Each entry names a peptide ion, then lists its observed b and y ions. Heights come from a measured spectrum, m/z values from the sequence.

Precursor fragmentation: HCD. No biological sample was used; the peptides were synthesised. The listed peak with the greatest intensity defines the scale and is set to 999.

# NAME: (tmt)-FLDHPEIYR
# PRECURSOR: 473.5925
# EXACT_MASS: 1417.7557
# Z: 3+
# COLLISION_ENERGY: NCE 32
| mz | Height | annotation |
| ---: | ---: | ---: |
| 175.119 | 150 | y1 |
| 338.182 | 60 | y2 |
| 339.184 | 569 | y5²⁺ |
| 371.708 | 140 | b4²⁺ |
| 377.239 | 70 | b1 |
| 407.714 | 40 | y6²⁺ |
| 420.234 | 10 | b5²⁺ |
| 451.266 | 260 | y3 |
| 484.756 | 60 | b6²⁺ |
| 490.323 | 90 | b2 |
| 541.298 | 20 | b7²⁺ |
| 580.309 | 310 | y4 |
| 605.350 | 999 | b3 |
| 622.829 | 20 | b8²⁺ |
| 677.362 | 659 | y5 |
| 742.409 | 190 | b4 |
| 814.421 | 10 | y6 |
//

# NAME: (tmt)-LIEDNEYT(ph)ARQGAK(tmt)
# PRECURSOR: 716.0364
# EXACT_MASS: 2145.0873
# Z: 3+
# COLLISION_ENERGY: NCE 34
| mz | Height | annotation |
| ---: | ---: | ---: |
| 343.254 | 579 | b1 |
| 376.276 | 410 | y1 |
| 394.751 | 210 | y5²⁺ |
| 430.269 | 999 | y6²⁺ |
| 447.313 | 100 | y2 |
| 456.338 | 230 | b2 |
| 504.334 | 370 | y3 |
| 585.381 | 190 | b3 |
| 632.393 | 310 | y4 |
| 700.408 | 599 | b4 |
| 723.851 | 90 | y10²⁺ |
| 814.451 | 150 | b5 |
| 859.531 | 40 | y6 |
| 943.493 | 340 | b6 |
| 1106.557 | 70 | b7 |
//

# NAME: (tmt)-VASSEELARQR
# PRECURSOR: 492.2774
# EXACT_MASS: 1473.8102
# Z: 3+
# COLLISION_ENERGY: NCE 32
| mz | Height | annotation |
| ---: | ---: | ---: |
| 175.119 | 659 | y1 |
| 230.143 | 19 | y3²⁺ |
| 265.662 | 57 | y4²⁺ |
| 303.178 | 207 | y2 |
| 322.204 | 980 | y5²⁺ |
| 329.239 | 245 | b1 |
| 386.725 | 980 | y6²⁺ |
| 400.276 | 245 | b2 |
| 451.246 | 38 | y7²⁺ |
| 459.279 | 38 | y3 |
| 487.308 | 490 | b3 |
| 494.762 | 75 | y8²⁺ |
| 530.316 | 94 | y4 |
| 538.278 | 151 | y9²⁺ |
| 573.797 | 773 | y10²⁺ |
| 574.340 | 565 | b4 |
| 586.827 | 471 | b9²⁺ |
| 650.857 | 679 | b10²⁺ |
| 703.382 | 999 | b5 |
| 772.442 | 57 | y6 |
| 832.425 | 942 | b6 |
| 1016.546 | 38 | b8 |
| 1075.549 | 19 | y9 |
| 1146.586 | 38 | y10 |
//

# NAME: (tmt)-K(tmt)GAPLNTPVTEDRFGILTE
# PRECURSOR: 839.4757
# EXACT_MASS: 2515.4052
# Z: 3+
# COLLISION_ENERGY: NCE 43
| mz | Height | annotation |
| ---: | ---: | ---: |
| 148.060 | 130 | y1 |
| 249.108 | 170 | y2 |
| 294.218 | 70 | b1²⁺ |
| 322.728 | 280 | b2²⁺ |
| 358.247 | 999 | b3²⁺ |
| 362.192 | 20 | y3 |
| 406.773 | 230 | b4²⁺ |
| 463.315 | 370 | b5²⁺ |
| 520.337 | 679 | b6²⁺ |
| 570.861 | 130 | b7²⁺ |
| 587.428 | 160 | b1 |
| 644.450 | 180 | b2 |
| 668.921 | 40 | b9²⁺ |
| 715.487 | 250 | b3 |
| 812.539 | 20 | b4 |
| 835.467 | 190 | y7 |
| 925.624 | 40 | b5 |
| 950.494 | 90 | y8 |
| 1039.666 | 70 | b6 |
| 1079.537 | 20 | y9 |
| 1140.714 | 20 | b7 |
| 1180.584 | 90 | y10 |
| 1279.653 | 50 | y11 |
| 1376.706 | 140 | y12 |
| 1591.796 | 10 | y14 |
//

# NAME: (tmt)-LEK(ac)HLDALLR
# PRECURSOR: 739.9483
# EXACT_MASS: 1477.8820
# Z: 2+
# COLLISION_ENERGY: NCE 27
| mz | Height | annotation |
| ---: | ---: | ---: |
| 175.119 | 310 | y1 |
| 288.203 | 80 | y2 |
| 343.254 | 240 | b1 |
| 472.324 | 999 | y4 |
| 539.808 | 230 | b7²⁺ |
| 596.350 | 180 | b8²⁺ |
| 642.402 | 150 | b3 |
| 652.892 | 110 | b9²⁺ |
| 700.435 | 90 | y6 |
| 837.494 | 90 | y7 |
| 892.545 | 80 | b5 |
| 1007.572 | 849 | b6 |
| 1136.642 | 160 | y9 |
| 1191.693 | 60 | b8 |
| 1304.778 | 110 | b9 |
//